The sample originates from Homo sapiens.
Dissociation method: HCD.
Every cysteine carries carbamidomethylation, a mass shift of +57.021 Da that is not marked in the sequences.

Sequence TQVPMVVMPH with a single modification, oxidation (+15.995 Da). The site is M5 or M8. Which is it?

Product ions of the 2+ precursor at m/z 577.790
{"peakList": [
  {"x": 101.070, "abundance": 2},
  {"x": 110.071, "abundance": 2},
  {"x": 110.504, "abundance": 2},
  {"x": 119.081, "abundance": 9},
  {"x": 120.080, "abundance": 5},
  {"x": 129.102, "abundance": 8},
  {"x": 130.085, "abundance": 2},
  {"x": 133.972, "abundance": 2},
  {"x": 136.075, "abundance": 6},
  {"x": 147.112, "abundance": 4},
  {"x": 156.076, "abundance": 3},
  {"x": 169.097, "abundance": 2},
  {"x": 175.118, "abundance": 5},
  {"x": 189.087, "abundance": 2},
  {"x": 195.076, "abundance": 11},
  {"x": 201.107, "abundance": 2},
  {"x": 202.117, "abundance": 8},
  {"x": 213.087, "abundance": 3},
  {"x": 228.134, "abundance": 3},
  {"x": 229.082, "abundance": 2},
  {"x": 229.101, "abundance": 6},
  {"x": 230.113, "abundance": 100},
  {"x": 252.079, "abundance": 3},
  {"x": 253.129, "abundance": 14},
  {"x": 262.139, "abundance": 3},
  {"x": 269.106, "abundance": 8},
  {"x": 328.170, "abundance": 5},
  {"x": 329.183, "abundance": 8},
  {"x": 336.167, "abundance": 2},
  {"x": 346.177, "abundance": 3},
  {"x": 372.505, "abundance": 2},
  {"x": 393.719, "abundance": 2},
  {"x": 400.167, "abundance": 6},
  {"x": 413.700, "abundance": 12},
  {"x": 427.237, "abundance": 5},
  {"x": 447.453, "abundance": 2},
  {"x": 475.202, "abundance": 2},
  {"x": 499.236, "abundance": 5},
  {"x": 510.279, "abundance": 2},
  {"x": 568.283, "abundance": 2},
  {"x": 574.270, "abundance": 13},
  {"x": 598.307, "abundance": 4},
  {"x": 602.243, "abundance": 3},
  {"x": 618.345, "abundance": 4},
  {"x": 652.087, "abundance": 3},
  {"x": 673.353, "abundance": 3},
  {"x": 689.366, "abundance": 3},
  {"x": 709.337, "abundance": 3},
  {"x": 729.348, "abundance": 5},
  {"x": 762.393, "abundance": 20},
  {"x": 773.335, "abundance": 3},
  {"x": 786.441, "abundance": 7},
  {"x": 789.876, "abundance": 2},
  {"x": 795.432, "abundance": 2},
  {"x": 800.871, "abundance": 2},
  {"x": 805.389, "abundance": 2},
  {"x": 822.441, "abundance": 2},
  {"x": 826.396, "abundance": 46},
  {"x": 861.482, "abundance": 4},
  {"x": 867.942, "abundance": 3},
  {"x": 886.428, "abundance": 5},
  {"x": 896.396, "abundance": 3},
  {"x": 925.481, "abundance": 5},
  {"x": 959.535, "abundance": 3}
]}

What is seen for y3+ at 400.167, y4+ at 499.236 and y5+ at 598.307 fits M8 and does not fit M5. The peptide is TQVPMVVM(ox)PH; the site is M8.

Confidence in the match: 99%
What each peak is: 156.076 [y1+]; 253.129 [y2+]; 400.167 [y3+]; 499.236 [y4+]; 598.307 [y5+]; 729.348 [y6+]; 826.396 [y7+]; 413.700 [y7++]; 925.481 [y8+]; 230.113 [b2+]; 329.183 [b3+]; 336.167 [y3-CH4SO+]; 213.087 [b2-NH3+]; 202.117 [a2+]; 201.107 [int. PM-CO]; 228.134 [int. QV]; 229.101 [int. PM]; 328.170 [int. VPM]; 346.177 [int. VVM(ox)]; 427.237 [int. VPMV]; 574.270 [int. PMVVM(ox)]; 101.070 [immonium Q]; 110.071 [immonium H]